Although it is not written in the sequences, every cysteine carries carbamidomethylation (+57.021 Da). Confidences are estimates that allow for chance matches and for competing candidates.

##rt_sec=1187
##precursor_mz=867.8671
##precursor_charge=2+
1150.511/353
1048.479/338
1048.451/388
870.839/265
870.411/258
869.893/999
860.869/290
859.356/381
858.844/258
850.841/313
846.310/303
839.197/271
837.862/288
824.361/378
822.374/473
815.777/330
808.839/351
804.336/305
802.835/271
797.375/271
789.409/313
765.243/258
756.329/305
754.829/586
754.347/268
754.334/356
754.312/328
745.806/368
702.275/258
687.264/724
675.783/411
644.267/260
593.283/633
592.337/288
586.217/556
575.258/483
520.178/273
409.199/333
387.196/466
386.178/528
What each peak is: 822.374 y6, 1048.479 y8, 575.258 y9(2+), 754.334 y12(2+), 586.217 b5, 687.264 b6, 745.806 y12-NH3(2+), 802.835 y13-NH3(2+), 386.178 a3, 859.356 precursor-NH3(2+), 754.829 y12(2+) 13C
Candidates, best first:
1. (ac)-ANWGDTPETEECRK (confidence 90%)
PTMs: acetylation on the N-terminus; Formula: C71H107N21O28S; Theoretical neutral mass: 1733.7315 Da; Precursor mass error: -6.8 ppm; Backbone bonds with an ion: 4 of 13; Neutral mass: 1733.720 Da; Order not fixed by the main ion series: A1-N2, W3-D5, P7-E8, T9-K14

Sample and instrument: The sample was digested using trypsin. Instrument = timsTOF Pro.